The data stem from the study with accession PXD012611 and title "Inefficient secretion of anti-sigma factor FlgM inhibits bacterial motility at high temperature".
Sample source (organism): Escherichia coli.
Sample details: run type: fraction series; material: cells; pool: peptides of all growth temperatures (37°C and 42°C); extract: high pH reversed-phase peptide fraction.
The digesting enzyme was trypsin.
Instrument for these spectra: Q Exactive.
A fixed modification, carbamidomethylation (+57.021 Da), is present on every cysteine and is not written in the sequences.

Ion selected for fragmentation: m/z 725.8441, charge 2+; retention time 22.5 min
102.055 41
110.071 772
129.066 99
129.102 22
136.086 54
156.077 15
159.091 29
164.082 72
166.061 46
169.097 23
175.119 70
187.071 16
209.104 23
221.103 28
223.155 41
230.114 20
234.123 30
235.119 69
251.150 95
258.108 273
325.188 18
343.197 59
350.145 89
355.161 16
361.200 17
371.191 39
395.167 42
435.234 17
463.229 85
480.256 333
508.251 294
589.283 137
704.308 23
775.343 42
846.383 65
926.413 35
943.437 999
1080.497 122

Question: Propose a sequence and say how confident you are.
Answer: AGEIHPAADNNWR
ID confidence: 99%

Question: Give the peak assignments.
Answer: 102.055 = immonium E; 110.071 = immonium H; 129.066 = b2; 159.091 = immonium W; 169.097 = internal PA; 175.119 = y1; 187.071 = internal GE; 223.155 = internal IH-CO; 230.114 = a3; 235.119 = internal HP; 251.150 = internal IH; 258.108 = b3; 343.197 = a4; 355.161 = internal PAAD; 361.200 = y2; 371.191 = b4; 480.256 = a5; 508.251 = b5; 589.283 = y4; 704.308 = y5; 775.343 = y6; 846.383 = y7; 926.413 = y8-NH3; 943.437 = y8; 1080.497 = y9

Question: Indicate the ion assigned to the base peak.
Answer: Identity of m/z 943.437: y8 - the last 8 residues (PAADNNWR), charge 1+.

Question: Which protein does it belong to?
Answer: 2',3'-cyclic-nucleotide 2'-phosphodiesterase/3'-nucleotidase (cpdB, P08331), residues 582 to 594.

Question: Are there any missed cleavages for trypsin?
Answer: Missed sites: 0.

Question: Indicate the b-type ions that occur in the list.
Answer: b2, b3, b4 and b5.